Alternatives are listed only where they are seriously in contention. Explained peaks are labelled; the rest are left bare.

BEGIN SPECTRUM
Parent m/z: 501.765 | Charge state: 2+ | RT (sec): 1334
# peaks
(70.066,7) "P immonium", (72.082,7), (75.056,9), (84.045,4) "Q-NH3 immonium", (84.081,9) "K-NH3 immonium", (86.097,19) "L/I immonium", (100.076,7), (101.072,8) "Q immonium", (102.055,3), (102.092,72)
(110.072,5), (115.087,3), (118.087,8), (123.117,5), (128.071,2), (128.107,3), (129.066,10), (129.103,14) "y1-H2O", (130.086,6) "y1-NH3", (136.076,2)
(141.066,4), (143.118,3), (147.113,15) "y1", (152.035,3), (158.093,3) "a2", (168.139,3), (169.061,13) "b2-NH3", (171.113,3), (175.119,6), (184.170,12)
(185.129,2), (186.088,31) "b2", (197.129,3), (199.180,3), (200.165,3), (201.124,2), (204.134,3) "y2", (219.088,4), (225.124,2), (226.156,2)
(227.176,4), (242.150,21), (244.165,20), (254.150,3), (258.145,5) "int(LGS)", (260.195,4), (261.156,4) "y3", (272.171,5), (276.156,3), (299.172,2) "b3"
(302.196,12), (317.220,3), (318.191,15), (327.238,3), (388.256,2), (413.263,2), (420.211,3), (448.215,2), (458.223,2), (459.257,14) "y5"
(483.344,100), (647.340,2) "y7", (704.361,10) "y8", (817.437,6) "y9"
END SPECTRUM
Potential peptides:
- GQLGSTPTGGK [very strong, 99%]
Chemical formula: C41H71N13O16 | Theoretical neutral mass: 1001.5142 Da | Share of listed intensity explained: 31% | Bond coverage: 7 of 10 | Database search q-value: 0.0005 | Protein match: Proteasome component Ecm29 N-terminal domain-containing protein (ecps-1, Q18983) | Protein positions: 1025-1035 | Species: Caenorhabditis elegans | Observed mass: 1001.515 Da | Stretches of unproven order: G1-Q2, S5-T6, P7-T8

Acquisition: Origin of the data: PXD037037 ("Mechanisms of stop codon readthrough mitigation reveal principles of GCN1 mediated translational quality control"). Species listed for the study: Caenorhabditis elegans and Homo sapiens. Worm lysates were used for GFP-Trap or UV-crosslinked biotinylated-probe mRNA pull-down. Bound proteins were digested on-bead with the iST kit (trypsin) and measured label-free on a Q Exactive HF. Peptides were produced with trypsin as the protease. Acquisition: HCD on Q Exactive HF.